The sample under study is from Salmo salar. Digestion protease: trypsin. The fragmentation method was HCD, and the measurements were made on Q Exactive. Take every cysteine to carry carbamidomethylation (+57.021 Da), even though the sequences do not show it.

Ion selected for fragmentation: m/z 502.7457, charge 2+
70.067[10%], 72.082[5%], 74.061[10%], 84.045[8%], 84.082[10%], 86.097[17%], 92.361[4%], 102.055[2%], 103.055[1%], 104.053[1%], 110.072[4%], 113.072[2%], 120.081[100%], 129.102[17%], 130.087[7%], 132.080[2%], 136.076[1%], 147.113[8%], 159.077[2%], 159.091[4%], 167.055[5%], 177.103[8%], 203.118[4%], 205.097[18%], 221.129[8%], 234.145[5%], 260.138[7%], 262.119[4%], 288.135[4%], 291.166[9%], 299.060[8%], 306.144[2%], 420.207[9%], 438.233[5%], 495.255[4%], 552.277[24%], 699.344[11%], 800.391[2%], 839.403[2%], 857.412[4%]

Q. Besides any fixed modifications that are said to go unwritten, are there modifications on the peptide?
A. No.

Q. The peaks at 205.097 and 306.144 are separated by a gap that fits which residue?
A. A residue mass of 101.048, that of threonine (T), matches the observed gap of 101.047.

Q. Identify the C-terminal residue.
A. Lysine (K)

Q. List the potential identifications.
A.
1) FGTFGGFGSK, 99%

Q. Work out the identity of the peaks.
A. immonium K-NH3 (84.082), immonium F (120.081), y1-H2O+ (129.102), y1-NH3+ (130.087), y1+ (147.113), internal-GT (159.077), a2+ (177.103), b2+ (205.097), y2+ (234.145), internal-FGG (262.119), b3-H2O+ (288.135), y3+ (291.166), b3+ (306.144), y9-H2O++ (420.207), y4+ (438.233), y5+ (495.255), y6+ (552.277), y7+ (699.344), y8+ (800.391), y9-H2O+ (839.403), y9+ (857.412)

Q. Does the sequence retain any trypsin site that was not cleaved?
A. Missed cleavages: none.

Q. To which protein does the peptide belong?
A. LOW QUALITY PROTEIN: neuroblast differentiation-associated protein AHNAK (ahnak, A0ABM3FA94), residues 6268 to 6277; the same sequence is also encoded elsewhere (other genes: 1).